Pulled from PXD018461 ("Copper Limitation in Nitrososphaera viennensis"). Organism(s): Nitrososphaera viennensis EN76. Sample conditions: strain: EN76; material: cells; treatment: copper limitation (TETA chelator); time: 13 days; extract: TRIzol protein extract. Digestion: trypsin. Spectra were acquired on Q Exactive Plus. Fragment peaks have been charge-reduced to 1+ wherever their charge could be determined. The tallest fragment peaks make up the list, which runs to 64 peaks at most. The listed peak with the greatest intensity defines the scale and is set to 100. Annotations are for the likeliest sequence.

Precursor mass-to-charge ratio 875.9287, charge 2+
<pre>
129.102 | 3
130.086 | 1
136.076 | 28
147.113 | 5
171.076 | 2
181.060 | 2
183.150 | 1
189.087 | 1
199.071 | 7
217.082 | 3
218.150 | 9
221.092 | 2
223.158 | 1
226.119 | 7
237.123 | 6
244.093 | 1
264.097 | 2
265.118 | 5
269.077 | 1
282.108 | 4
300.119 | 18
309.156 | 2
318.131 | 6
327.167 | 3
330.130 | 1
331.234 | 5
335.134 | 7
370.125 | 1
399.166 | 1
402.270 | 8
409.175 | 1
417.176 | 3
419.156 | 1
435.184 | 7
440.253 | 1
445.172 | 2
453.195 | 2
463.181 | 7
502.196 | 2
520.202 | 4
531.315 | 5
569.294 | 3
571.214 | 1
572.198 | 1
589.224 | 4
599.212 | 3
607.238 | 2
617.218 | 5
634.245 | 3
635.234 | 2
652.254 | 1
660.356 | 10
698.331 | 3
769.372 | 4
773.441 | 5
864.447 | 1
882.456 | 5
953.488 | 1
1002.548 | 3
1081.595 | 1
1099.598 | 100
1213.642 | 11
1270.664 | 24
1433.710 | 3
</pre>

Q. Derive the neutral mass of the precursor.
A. M = (m/z − 1.00728) × 2 = 1749.843 Da.

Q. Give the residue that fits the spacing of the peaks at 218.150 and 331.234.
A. The step is 113.084; leucine or isoleucine (L/I) has residue mass 113.084 and matches it.

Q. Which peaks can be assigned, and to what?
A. y1 +K (147.113), y2 +A (218.150), y3 +L (331.234), y4 +A (402.270), y5 +E (531.315), y6 +E (660.356), y7 +I (773.441), y9 +QT (1002.548), y10 +P (1099.598), y11 +N (1213.642), y12 +G (1270.664), b2 +ES (217.082), b3 +T (318.131), b6 +YGN (652.254), y1-H2O (129.102), y1-NH3 (130.086), y10-H2O (1081.595), b2-H2O (199.071), b3-H2O (300.119), b4-H2O (463.181), b5-H2O (520.202), b6-H2O (634.245), b6-NH3 (635.234), a2 (189.087), internal YG (221.092), internal PQ (226.119), internal TY-CO (237.123), internal TY (265.118), internal PQT-H2O (309.156), internal PQT (327.167), internal EEA (330.130), internal YGN (335.134), internal STYG (409.175), internal PQTI (440.253), internal PQTIE (569.294), internal PQTIEE (698.331), imm. Y (136.076)

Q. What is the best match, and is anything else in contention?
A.
- ESTYGNPQTIEEALAK	confident

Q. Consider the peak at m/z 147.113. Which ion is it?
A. For m/z 147.113, the assignment is y1: the last residue (K), charge 1+.

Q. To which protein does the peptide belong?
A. Small ribosomal subunit protein uS7 (rps7, A0A060HG35), residues 157 to 172.